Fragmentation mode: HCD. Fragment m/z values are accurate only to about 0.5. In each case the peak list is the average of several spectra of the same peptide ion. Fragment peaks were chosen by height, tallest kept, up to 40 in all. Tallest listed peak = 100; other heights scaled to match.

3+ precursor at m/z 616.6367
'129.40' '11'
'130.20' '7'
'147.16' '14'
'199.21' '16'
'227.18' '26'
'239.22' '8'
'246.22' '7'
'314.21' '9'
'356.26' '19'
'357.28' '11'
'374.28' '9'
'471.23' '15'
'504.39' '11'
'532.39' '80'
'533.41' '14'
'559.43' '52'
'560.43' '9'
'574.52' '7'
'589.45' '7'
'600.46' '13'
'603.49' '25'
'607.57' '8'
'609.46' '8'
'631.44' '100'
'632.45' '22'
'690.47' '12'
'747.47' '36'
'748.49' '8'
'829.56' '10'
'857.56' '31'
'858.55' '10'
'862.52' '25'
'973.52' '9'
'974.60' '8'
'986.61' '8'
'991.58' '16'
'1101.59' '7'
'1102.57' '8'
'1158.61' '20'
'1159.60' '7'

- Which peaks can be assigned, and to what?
  147.16 -> y1 | 246.22 -> y2 | 374.28 -> y3 | 559.43 -> y5 | 690.47 -> y6 | 747.47 -> y7 | 862.52 -> y8 | 991.58 -> y9 | 609.46 -> y11²⁺ | 532.39 -> b4 | 631.44 -> b5 | 857.56 -> b7 | 986.61 -> b8 | 1101.59 -> b9 | 1158.61 -> b10 | 973.52 -> y9-H2O | 1102.57 -> y10-H2O | 600.46 -> y11-H2O²⁺ | 239.22 -> b2-NH3 | 504.39 -> a4 | 603.49 -> a5 | 829.56 -> a7 | 533.41 -> b4 iso1 | 560.43 -> y5 iso1 | 632.45 -> b5 iso1 | 748.49 -> y7 iso1 | 858.55 -> b7 iso1 | 1159.60 -> b10 iso1

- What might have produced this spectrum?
  1. VRFEVPEEDGMGQQVK, secure, 99%

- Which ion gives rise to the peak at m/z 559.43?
  Ion: y5. m/z: 559.43. Corresponds to the last 5 residues (GQQVK), charge 1+.

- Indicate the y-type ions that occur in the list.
  y1, y2, y3, y5, y6, y7, y8, y9 and y11.

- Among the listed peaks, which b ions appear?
  b4, b5, b7, b8, b9 and b10.